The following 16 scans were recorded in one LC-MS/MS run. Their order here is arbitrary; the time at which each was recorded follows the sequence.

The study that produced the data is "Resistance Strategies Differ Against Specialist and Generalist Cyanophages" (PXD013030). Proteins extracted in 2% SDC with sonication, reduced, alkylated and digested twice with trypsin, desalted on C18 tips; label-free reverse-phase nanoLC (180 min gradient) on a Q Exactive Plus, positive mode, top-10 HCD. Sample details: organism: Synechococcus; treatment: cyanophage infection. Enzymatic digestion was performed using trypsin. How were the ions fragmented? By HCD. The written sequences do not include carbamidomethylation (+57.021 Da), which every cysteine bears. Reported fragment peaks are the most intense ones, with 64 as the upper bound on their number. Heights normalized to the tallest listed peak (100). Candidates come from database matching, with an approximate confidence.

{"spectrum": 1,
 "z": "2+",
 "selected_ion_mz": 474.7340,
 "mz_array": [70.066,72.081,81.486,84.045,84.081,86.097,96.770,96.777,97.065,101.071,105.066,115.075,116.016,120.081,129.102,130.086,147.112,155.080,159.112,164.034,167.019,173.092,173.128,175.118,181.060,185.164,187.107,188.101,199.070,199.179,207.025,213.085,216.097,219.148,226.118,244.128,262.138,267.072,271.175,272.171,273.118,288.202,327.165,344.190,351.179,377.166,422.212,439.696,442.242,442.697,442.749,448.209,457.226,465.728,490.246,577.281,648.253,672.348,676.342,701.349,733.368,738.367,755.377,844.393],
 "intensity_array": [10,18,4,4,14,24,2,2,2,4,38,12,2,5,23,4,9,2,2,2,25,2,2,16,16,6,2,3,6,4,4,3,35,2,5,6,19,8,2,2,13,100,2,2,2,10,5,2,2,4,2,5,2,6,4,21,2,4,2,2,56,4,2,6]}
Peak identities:
147.11  y1
262.14  y2
377.17  y3
490.25  y4
577.28  y5
676.34  y6
733.37  y7
216.10  b2
273.12  b3
129.10  y1-H2O
130.09  y1-NH3
244.13  y2-H2O
844.39  y8-NH3
422.21  y8-H2O 2+
199.07  b2-NH3
188.10  a2
465.73  precursor-H2O 2+
159.11  internal VS-CO
187.11  internal VS
72.08  imm(V)
84.05  imm(Q-NH3)
84.08  imm(K-NH3)
86.10  imm(L/I)
101.07  imm(Q)
Sequence: SQGVSIDDK
How sure: 0.99
Elution time: 66.0 minutes

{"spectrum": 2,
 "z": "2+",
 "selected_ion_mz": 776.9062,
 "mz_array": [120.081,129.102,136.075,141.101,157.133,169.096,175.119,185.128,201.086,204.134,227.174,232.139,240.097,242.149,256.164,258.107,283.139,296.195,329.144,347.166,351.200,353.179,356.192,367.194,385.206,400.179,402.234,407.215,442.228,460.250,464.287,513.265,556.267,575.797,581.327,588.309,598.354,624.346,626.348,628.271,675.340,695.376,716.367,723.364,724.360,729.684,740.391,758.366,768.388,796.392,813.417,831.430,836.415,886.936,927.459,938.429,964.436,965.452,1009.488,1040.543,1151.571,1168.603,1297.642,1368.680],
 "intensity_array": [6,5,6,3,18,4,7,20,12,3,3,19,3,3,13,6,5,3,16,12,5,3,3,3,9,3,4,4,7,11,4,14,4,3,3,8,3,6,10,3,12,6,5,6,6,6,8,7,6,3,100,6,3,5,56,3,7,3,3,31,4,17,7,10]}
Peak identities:
175.12  y1
232.14  y2
347.17  y3
460.25  y4
588.31  y5
716.37  y6
813.42  y7
407.22  y7 2+
927.46  y8
1040.54  y9
1168.60  y10
1297.64  y11
1368.68  y12
185.13  b2
256.16  b3
385.21  b4
513.27  b5
626.35  b6
740.39  b7
796.39  y7-NH3
1151.57  y10-NH3
575.80  y10-H2O 2+
367.19  b4-H2O
723.36  b7-NH3
157.13  a2
598.35  a6
768.39  precursor-NH3 2+
201.09  internal AE
240.10  internal EQ-H2O
242.15  internal QL
258.11  internal EQ
329.14  internal AEQ
356.19  internal QLN
442.23  internal IAEQ
Sequence: AIAEQLNPQQLDGR
How sure: 0.99
Elution time: 134.1 minutes

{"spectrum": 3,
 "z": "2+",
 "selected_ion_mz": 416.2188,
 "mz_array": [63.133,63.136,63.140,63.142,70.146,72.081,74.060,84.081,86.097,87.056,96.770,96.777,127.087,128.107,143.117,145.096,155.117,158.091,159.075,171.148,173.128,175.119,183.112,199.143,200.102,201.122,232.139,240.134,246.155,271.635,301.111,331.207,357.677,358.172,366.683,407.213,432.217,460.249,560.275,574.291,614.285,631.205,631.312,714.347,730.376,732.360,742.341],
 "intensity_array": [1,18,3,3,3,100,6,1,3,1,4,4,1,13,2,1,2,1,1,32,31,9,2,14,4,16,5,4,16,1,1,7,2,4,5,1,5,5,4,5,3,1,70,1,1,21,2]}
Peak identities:
175.12  y1
232.14  y2
331.21  y3
460.25  y4
574.29  y5
631.31  y6
732.36  y7
366.68  y7 2+
201.12  b2
158.09  y1-NH3
614.29  y6-NH3
714.35  y7-H2O
357.68  y7-H2O 2+
358.17  y7-NH3 2+
183.11  b2-H2O
240.13  b3-H2O
173.13  a2
407.21  precursor-H2O 2+
159.08  internal TG
301.11  internal GNE
72.08  imm(V)
74.06  imm(T)
87.06  imm(N)
Sequence: VTGNEVGR
How sure: 0.99
Elution time: 49.4 minutes

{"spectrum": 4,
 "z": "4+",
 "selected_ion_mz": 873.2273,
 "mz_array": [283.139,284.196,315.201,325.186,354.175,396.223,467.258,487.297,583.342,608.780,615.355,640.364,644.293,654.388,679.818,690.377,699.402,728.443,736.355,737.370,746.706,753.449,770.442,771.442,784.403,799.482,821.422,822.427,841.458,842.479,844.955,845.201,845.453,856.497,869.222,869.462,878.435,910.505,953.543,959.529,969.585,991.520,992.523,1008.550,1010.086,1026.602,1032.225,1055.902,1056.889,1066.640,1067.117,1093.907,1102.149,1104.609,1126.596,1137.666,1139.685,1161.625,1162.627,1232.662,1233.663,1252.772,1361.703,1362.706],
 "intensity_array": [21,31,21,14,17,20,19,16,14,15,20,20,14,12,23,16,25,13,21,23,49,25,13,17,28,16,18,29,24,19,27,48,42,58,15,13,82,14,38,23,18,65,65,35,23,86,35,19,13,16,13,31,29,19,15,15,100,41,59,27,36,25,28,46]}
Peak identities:
487.30  y5
615.36  y6
728.44  y7
799.48  y8
856.50  y9
969.59  y10
1026.60  y11
1139.69  y12
1252.77  y13
583.34  y18 3+
953.54  y20 2+
1010.09  y21 2+
1066.64  y22 2+
1102.15  y23 2+
1137.67  y24 2+
910.51  y29 3+
959.53  y30 3+
1008.55  y31 3+
1032.23  y32 3+
1055.90  y33 3+
1093.91  y34 3+
844.96  y35 4+
325.19  b3
396.22  b4
467.26  b5
608.78  b12 2+
644.29  b13 2+
679.82  b14 2+
736.36  b15 2+
821.42  b17 2+
746.71  b23 3+
784.40  b24 3+
283.14  internal PNA
354.18  internal PNAA
845.20  y35 4+ isotope
845.45  y35 4+ 2nd isotope
Sequence: LPNAAFFGGM[Oxidation]GHAALLGTTSLGHIIGIGAIQGLAAR
How sure: 0.99
Likely interfering peptide: VALVEAGIIGMTVSEVR (2+, m/z 872.49): b3 284.20, b7 640.36, y6 690.38, b8 753.45, y8 878.44, y9 991.52, y10 1104.61, y11 1161.63, y12 1232.66, y13 1361.70
Elution time: 227.3 minutes

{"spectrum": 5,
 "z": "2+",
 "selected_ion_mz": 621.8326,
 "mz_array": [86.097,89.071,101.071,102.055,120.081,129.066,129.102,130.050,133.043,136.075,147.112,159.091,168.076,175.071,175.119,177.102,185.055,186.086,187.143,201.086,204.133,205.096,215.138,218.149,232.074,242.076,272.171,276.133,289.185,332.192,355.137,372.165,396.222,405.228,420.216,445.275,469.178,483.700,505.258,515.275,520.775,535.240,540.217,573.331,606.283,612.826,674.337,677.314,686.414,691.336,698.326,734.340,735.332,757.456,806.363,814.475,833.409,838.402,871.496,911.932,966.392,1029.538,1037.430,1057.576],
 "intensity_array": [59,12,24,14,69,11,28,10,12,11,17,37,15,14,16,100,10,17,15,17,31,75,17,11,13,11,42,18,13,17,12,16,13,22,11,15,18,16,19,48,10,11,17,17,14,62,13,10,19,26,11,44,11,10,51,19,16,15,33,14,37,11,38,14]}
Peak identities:
147.11  y1
204.13  y2
332.19  y3
445.28  y4
573.33  y5
686.41  y6
757.46  y7
814.48  y8
871.50  y9
1057.58  y10
186.09  b2
372.17  b3
129.10  y1-H2O
520.78  y10-NH3 2+
168.08  b2-H2O
355.14  b3-NH3
469.18  b5-NH3
540.22  b6-NH3
101.07  a1
612.83  precursor-H2O 2+
86.10  imm(L/I)
159.09  imm(W)
Sequence: QGWGGAIQLQGK
How sure: 0.99
Likely interfering peptide: GFACDWTDAAK (2+, m/z 621.27): b2 205.10, y2 218.15, b3 276.13, y3 289.19, y5 505.26, y6 691.34, y7 806.36, y8 966.39, y9 1037.43
Elution time: 138.8 minutes

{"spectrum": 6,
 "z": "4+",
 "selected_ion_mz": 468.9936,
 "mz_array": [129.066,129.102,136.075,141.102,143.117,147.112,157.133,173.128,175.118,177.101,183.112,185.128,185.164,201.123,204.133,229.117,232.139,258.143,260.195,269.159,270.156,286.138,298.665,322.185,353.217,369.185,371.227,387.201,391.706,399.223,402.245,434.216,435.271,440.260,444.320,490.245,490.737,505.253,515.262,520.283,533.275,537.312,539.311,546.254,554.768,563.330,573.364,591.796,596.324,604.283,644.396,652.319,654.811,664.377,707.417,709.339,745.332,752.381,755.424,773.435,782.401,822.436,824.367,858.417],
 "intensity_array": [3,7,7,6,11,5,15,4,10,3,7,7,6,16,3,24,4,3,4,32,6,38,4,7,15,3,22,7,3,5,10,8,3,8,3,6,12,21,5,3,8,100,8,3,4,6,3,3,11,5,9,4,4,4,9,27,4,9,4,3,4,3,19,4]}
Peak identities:
175.12  y1
232.14  y2
402.25  y4
270.16  y5 2+
596.32  y6
298.67  y6 2+
782.40  y7
391.71  y7 2+
591.80  y11 2+
185.13  b2
322.19  b3
435.27  b4
563.33  b5
490.25  y9-H2O 2+
490.74  y9-NH3 2+
554.77  y10-NH3 2+
157.13  a2
Sequence: AIHLQQGQQSWGHGLGR
How sure: 0.99
Likely interfering peptide: LDGIPPAPR (2+, m/z 468.27): b2 229.12, b3 286.14, b4 399.22, y4 440.26, y5 537.31, y7 707.42
Elution time: 116.7 minutes

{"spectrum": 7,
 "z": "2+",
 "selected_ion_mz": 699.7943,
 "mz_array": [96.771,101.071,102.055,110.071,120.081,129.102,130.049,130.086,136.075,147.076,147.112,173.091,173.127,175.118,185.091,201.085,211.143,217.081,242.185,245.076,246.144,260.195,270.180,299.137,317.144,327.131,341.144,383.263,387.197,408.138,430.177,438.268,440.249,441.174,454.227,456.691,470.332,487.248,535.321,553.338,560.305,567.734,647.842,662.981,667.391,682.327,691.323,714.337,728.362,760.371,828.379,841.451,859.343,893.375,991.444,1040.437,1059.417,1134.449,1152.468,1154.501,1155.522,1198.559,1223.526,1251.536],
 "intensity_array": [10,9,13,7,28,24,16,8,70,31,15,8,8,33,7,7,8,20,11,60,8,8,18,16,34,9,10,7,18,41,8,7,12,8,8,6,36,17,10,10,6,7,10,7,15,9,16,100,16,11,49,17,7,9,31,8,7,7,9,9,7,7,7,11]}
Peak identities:
175.12  y1
387.20  y3
714.34  y6
828.38  y7
991.44  y8
1154.50  y9
245.08  b2
408.14  b3
217.08  a2
299.14  internal YY-CO
327.13  internal YY
341.14  internal NPE
441.17  internal YYN
102.06  imm(E)
136.08  imm(Y)
Sequence: DEYYNPETPDR
How sure: 0.99
Elution time: 100.9 minutes

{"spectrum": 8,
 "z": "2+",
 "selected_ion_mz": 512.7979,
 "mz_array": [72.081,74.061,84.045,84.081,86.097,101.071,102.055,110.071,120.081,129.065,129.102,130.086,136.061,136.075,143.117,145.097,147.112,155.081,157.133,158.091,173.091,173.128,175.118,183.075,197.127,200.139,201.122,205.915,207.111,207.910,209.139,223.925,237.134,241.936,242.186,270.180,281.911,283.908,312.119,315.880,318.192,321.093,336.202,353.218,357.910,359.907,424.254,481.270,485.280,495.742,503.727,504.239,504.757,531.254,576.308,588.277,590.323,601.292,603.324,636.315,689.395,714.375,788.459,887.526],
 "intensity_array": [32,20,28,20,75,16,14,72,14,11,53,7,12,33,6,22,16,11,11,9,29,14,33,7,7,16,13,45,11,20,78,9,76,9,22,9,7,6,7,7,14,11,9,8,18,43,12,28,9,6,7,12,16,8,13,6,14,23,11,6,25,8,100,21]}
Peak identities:
175.12  y1
576.31  y5
689.40  y6
788.46  y7
887.53  y8
237.13  b2
336.20  b3
158.09  y1-NH3
318.19  b3-H2O
209.14  a2
72.08  imm(V)
74.06  imm(T)
86.10  imm(L/I)
110.07  imm(H)
Sequence: HVVITSVNR
How sure: 0.99
Elution time: 67.7 minutes

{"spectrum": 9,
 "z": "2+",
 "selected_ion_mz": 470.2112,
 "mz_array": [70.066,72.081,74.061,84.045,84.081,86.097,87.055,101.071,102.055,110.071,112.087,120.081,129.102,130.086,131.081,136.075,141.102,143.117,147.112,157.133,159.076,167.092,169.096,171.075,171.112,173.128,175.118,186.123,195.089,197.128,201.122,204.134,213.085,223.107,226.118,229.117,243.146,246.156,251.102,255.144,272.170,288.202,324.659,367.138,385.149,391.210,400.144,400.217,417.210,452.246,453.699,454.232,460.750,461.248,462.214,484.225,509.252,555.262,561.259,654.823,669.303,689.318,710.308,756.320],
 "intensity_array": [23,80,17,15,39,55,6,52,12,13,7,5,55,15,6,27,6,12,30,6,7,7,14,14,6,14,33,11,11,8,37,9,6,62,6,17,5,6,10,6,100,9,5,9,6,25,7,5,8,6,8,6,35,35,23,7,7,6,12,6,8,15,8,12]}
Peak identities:
175.12  y1
272.17  y2
561.26  y5
689.32  y6
251.10  b2
255.14  y2-NH3
223.11  a2
70.07  imm(P)
84.05  imm(Q-NH3)
101.07  imm(Q)
112.09  imm(R-NH3)
136.08  imm(Y)
Sequence: SYQSSDPR
How sure: 0.95
Elution time: 50.6 minutes

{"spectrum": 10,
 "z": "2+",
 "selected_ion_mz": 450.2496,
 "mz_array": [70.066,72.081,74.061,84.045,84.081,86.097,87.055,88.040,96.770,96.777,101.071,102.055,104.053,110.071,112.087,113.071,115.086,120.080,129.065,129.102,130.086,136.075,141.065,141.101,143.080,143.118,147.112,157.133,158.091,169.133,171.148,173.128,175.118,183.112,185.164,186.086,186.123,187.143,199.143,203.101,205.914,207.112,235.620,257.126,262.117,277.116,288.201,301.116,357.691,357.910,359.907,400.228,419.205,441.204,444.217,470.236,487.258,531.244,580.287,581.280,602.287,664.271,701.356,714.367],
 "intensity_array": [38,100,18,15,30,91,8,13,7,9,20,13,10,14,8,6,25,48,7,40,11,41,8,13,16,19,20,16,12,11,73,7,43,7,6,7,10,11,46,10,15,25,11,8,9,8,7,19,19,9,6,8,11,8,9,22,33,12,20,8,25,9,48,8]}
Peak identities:
175.12  y1
400.23  y4
487.26  y5
602.29  y6
701.36  y7
199.14  b2
158.09  y1-NH3
470.24  y5-NH3
235.62  y5-NH3 2+
171.15  a2
70.07  imm(P)
72.08  imm(V)
88.04  imm(D)
112.09  imm(R-NH3)
Sequence: VVVDSPAGR
How sure: 0.99
Elution time: 67.0 minutes

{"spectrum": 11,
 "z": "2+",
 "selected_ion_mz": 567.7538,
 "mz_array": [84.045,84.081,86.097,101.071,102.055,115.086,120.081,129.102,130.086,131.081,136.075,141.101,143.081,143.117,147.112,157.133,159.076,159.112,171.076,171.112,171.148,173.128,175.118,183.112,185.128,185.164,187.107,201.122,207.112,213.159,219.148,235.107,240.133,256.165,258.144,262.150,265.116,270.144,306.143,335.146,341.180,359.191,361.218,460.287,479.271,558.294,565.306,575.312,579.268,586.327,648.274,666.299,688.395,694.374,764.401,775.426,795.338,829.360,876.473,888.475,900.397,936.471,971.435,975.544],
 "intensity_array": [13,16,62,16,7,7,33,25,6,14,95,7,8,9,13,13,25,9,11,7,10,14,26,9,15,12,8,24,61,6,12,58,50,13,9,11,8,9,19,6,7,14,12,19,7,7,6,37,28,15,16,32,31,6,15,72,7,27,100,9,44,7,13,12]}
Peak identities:
175.12  y1
579.27  y4
666.30  y5
829.36  y6
900.40  y7
971.44  y8
235.11  b2
306.14  b3
207.11  a2
120.08  imm(F)
136.08  imm(Y)
Sequence: YAAYSPCFR
How sure: 0.99
Likely interfering peptide: ASVTSLDVVSR (2+, m/z 567.31): b2 159.08, b3 258.14, y2 262.15, b4 359.19, y3 361.22, y4 460.29, y5 575.31, y6 688.40, y7 775.43, y8 876.47, y9 975.54
Elution time: 119.5 minutes

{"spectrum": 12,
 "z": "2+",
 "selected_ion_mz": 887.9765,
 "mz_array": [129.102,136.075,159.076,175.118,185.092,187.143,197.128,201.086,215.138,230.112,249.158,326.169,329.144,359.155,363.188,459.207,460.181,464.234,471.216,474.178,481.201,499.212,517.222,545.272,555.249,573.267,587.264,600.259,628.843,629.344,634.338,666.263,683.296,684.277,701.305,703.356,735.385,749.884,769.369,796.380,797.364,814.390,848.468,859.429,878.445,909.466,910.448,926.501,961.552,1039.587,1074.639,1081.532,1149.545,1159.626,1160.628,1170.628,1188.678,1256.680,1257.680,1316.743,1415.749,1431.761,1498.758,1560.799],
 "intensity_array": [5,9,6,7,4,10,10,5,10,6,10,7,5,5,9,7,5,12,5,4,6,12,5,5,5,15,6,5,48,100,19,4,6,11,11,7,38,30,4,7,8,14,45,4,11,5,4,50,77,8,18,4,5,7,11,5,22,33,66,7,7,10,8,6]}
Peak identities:
363.19  y3
464.23  y4
634.34  y6
735.39  y7
848.47  y8
961.55  y9
1074.64  y10
1188.68  y11
1316.74  y12
1431.76  y13
1560.80  y14
215.14  b2
459.21  b4
587.26  b5
701.31  b6
814.39  b7
129.10  y1-H2O
197.13  b2-H2O
326.17  b3-H2O
683.30  b6-H2O
684.28  b6-NH3
796.38  b7-H2O
797.36  b7-NH3
909.47  b8-H2O
910.45  b8-NH3
187.14  a2
471.22  internal DQNI
474.18  internal TEDQ
Sequence: LTEDQNIIITGLTSEK
How sure: 0.99
Likely interfering peptide: SAAEGTPPGELSSLLTSR (2+, m/z 886.95): b2 159.08, y1 175.12, b3 230.11, b4 359.16, b6 517.22, y11 1159.63, y12 1256.68
Elution time: 180.9 minutes

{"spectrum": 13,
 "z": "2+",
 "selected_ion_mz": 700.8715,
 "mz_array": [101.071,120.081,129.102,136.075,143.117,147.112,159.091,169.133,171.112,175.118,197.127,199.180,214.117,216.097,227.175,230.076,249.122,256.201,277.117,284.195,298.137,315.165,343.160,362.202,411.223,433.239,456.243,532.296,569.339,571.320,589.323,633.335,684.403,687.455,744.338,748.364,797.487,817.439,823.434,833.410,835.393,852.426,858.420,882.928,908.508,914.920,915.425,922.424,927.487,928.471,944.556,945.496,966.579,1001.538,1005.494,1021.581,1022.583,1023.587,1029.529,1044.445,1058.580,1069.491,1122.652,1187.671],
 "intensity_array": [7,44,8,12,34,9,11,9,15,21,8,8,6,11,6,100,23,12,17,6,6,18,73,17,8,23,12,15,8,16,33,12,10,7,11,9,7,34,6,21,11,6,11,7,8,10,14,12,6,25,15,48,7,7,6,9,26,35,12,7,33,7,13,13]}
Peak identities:
147.11  y1
362.20  y3
433.24  y4
589.32  y6
817.44  y8
945.50  y9
1058.58  y10
230.08  b2
343.16  b3
456.24  b4
129.10  y1-H2O
571.32  y6-H2O
684.40  y7-H2O
927.49  y9-H2O
928.47  y9-NH3
315.17  a3
143.12  internal IG-CO
171.11  internal IG
199.18  internal LL-CO
216.10  internal SQ
227.18  internal LL
101.07  imm(Q)
Sequence: DNLLQDIGVASQK
How sure: 0.99
Elution time: 185.4 minutes

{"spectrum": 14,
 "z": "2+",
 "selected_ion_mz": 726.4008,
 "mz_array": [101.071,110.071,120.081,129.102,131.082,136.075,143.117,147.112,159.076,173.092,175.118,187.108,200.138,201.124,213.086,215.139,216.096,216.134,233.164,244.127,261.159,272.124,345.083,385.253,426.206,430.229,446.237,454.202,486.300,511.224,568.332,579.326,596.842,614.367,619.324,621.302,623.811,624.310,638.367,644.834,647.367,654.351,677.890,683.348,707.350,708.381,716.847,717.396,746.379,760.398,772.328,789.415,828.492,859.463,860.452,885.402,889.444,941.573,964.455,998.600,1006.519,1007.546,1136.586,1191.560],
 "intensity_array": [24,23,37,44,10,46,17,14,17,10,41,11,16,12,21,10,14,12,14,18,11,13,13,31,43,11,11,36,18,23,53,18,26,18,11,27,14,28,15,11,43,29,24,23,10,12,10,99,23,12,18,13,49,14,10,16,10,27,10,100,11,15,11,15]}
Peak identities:
175.12  y1
385.25  y3
486.30  y4
614.37  y5
828.49  y7
941.57  y8
998.60  y9
568.33  y10 2+
596.84  y11 2+
647.37  y12 2+
159.08  b2
454.20  b5
511.22  b6
624.31  b7
638.37  y12-H2O 2+
707.35  b8-H2O
131.08  a2
426.21  a5
717.40  precursor-H2O 2+
173.09  internal AT
215.14  internal LT
101.07  imm(Q)
110.07  imm(H)
Sequence: SATGHGLTLQTPIR
How sure: 0.99
Elution time: 117.5 minutes

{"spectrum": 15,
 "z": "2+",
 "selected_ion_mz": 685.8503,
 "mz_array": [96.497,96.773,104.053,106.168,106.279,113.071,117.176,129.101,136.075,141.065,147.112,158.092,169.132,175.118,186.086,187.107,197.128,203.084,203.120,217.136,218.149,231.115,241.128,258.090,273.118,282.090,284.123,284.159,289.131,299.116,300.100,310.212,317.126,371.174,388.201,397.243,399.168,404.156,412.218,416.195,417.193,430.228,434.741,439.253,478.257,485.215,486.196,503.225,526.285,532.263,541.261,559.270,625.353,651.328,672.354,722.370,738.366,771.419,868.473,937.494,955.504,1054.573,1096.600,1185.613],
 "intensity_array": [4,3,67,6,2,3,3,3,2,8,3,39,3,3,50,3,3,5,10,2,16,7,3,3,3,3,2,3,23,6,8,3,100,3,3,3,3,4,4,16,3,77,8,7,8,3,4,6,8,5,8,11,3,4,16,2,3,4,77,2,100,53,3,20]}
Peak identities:
147.11  y1
218.15  y2
430.23  y4
559.27  y5
672.35  y6
771.42  y7
868.47  y8
434.74  y8 2+
955.50  y9
478.26  y9 2+
1054.57  y10
1185.61  y11
186.09  b2
317.13  b3
416.20  b4
503.23  b5
129.10  y1-H2O
412.22  y4-H2O
541.26  y5-H2O
937.49  y9-H2O
299.12  b3-H2O
300.10  b3-NH3
399.17  b4-NH3
485.22  b5-H2O
486.20  b5-NH3
158.09  a2
289.13  a3
388.20  a4
169.13  internal PV-CO
187.11  internal VS
197.13  internal PV
203.08  internal AM
203.12  internal MV-CO
231.12  internal MV
284.12  internal PDA
284.16  internal VSP
310.21  internal PVL
397.24  internal SPVL
439.25  internal PVLE
651.33  internal PVLEPD
104.05  imm(M)
Sequence: NAMVSPVLEPDAK
How sure: 0.99
Elution time: 125.7 minutes

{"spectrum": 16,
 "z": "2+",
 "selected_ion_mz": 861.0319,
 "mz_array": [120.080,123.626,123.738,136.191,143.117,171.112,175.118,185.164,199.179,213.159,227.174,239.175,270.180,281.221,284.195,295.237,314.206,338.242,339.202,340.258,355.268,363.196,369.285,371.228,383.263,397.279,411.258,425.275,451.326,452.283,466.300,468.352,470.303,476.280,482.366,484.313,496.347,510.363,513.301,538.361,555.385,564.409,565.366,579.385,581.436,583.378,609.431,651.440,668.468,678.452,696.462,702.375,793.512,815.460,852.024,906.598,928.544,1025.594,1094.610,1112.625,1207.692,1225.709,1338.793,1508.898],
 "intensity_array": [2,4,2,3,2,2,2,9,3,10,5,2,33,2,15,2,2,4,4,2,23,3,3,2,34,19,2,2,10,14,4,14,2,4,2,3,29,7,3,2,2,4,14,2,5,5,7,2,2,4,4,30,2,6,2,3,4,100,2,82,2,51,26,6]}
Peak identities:
175.12  y1
363.20  y3
476.28  y4
702.38  y6
815.46  y7
928.54  y8
1025.59  y9
513.30  y9 2+
1112.63  y10
1225.71  y11
1338.79  y12
1508.90  y14
213.16  b2
270.18  b3
383.26  b4
496.35  b5
609.43  b6
696.46  b7
793.51  b8
906.60  b9
1094.61  y10-H2O
1207.69  y11-H2O
678.45  b7-H2O
185.16  a2
355.27  a4
468.35  a5
581.44  a6
668.47  a7
852.02  precursor-H2O 2+
143.12  internal GL-CO
171.11  internal GL
199.18  internal LL-CO
227.17  internal LL
284.20  internal GLL
314.21  internal LLS
340.26  internal LLL
397.28  internal GLLL
411.26  internal LLSP
Sequence: IVGLLLSPLLPELSTR
How sure: 0.99
Elution time: 229.6 minutes